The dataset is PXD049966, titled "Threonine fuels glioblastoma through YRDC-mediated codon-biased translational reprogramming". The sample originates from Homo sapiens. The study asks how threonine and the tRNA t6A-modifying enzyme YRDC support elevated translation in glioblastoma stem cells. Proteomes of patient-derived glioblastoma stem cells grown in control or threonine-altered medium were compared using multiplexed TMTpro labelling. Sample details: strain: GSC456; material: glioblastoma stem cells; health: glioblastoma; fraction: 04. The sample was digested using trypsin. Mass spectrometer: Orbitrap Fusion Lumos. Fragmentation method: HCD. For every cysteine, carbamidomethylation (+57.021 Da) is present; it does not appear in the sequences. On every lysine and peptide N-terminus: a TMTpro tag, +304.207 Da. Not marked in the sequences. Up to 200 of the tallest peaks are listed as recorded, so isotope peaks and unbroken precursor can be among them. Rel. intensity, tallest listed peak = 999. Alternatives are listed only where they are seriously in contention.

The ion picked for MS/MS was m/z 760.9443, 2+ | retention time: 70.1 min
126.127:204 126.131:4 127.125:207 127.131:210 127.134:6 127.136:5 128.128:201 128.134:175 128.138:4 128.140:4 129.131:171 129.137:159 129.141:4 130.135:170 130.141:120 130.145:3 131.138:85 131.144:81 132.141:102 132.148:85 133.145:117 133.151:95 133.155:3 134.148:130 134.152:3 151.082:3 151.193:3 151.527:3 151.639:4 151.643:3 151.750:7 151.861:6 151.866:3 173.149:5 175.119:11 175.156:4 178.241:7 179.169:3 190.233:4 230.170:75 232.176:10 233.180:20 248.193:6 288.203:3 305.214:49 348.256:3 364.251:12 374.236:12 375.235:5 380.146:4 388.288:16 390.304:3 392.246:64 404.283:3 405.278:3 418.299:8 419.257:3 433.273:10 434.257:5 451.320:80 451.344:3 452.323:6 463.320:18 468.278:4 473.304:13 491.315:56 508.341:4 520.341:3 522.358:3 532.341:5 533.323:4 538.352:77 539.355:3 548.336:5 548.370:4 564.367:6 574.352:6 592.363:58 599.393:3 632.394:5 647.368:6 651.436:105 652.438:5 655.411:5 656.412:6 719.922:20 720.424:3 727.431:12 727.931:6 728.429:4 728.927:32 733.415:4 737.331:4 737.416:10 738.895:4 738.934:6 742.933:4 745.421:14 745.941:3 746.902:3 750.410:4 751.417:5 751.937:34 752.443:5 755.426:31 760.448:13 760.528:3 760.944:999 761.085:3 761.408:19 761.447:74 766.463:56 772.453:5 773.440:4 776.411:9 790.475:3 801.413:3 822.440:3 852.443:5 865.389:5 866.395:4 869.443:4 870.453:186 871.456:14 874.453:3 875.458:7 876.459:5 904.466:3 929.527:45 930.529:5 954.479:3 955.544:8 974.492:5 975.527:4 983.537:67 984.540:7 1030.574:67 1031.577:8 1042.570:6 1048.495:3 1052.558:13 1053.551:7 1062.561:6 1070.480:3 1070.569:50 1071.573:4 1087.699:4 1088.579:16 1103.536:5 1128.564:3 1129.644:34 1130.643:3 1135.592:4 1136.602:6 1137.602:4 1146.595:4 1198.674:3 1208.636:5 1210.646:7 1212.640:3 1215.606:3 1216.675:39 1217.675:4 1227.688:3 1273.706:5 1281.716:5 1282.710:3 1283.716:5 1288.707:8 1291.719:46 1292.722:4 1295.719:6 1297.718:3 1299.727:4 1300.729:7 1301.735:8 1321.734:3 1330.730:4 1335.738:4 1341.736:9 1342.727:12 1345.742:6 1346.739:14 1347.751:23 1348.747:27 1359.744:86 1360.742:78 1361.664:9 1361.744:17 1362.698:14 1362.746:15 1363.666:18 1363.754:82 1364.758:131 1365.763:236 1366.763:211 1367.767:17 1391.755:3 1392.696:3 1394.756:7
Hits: {"SVTYDLSK": "firm, 99%"}
Theoretical neutral mass: 1519.8743 Da
Intensity explained: 72%
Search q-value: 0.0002
Protein match: Zinc finger CCHC domain-containing protein 8 (ZCCHC8, Q6NZY4)
Taxon: Homo sapiens
Observed mass: 1519.874 Da
Stretches of unproven order: none
Peak labels:
tag reporter: 126.13
tag reporter: 126.13
tag reporter: 127.13
tag reporter: 127.13
tag reporter: 127.13
tag reporter: 127.14
tag reporter: 128.13
tag reporter: 128.13
tag reporter: 128.14
tag reporter: 128.14
tag reporter: 129.13
tag reporter: 129.14
tag reporter: 129.14
tag reporter: 130.14
tag reporter: 130.14
tag reporter: 130.15
tag reporter: 131.14
tag reporter: 131.14
tag reporter: 132.14
tag reporter: 132.15
tag reporter: 133.15
tag reporter: 133.15
tag reporter: 133.16
tag reporter: 134.15
tag reporter: 134.15
tag ion: 305.21
a1: 364.25
int(TYD): 380.15
b1: 392.25
y1: 451.32
y1+i: 452.32
a2: 463.32
b2-H2O: 473.30
b2: 491.32
y2-H2O: 520.34
y2: 538.35
y2+i: 539.36
a3: 564.37
b3-H2O: 574.35
b3: 592.36
y3: 651.44
y3+i: 652.44
a4: 727.43
a4+i: 728.43
b4-H2O: 737.42
parent-H2O²⁺: 751.94
parent-H2O²⁺+i: 752.44
b4: 755.43
parent²⁺: 760.94
parent²⁺+i: 761.45
y4: 766.46
b5-H2O: 852.44
b5: 870.45
b5+i: 871.46
y5: 929.53
y5+i: 930.53
a6: 955.54
b6: 983.54
b6+i: 984.54
y6: 1030.57
y6+i: 1031.58
a7: 1042.57
b7-H2O: 1052.56
b7: 1070.57
b7+i: 1071.57
y7: 1129.64
y7+i: 1130.64